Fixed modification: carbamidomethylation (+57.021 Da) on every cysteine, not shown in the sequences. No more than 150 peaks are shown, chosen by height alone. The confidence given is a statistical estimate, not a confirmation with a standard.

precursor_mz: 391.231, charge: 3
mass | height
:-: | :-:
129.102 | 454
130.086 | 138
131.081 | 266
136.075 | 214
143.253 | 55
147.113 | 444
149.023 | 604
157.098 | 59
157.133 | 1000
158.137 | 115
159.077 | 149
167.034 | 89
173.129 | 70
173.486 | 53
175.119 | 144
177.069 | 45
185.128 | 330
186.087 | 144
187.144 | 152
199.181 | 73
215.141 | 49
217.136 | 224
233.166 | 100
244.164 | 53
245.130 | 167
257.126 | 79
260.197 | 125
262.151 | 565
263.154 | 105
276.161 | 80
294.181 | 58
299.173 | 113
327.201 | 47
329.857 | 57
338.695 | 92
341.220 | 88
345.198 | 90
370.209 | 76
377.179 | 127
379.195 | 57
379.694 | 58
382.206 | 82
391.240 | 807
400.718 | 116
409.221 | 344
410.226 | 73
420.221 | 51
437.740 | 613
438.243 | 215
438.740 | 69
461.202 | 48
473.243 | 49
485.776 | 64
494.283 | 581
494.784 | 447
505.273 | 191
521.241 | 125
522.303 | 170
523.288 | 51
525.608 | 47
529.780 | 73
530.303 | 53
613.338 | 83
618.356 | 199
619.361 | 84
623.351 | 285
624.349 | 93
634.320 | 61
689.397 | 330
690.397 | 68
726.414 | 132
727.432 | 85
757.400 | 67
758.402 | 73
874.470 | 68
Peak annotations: [(175.119, "y1"), (262.151, "y2"), (377.179, "y3"), (505.273, "y4"), (618.356, "y5"), (689.397, "y6"), (345.198, "y6 2+"), (874.470, "y8"), (437.740, "y8 2+"), (494.283, "y9 2+"), (329.857, "y9 3+"), (185.128, "b2"), (400.718, "y7-NH3 2+"), (157.133, "a2"), (186.087, "internal GQ"), (257.126, "internal GQA"), (299.173, "internal LGQ"), (370.209, "internal LGQA"), (158.137, "a2 iso1"), (263.154, "y2 iso1"), (438.243, "y8 2+ iso1"), (494.784, "y9 2+ iso1"), (619.361, "y5 iso1"), (690.397, "y6 iso1")]
Best hit: ALLGQALKDSR
Estimated probability: 0.99
Chemical formula: C50H90N16O16 | Matched intensity: 45% | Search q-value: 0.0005

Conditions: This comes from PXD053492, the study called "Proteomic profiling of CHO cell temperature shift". The sample was obtained from Cricetulus griseus. Recorded for this sample: strain: CHO-K1 (monoclonal antibody producing); material: cells; medium: SFM-II; treatment: 37 °C (no shift). Proteolysis was carried out with trypsin. Fragment spectra were generated by HCD and measured on Orbitrap Eclipse.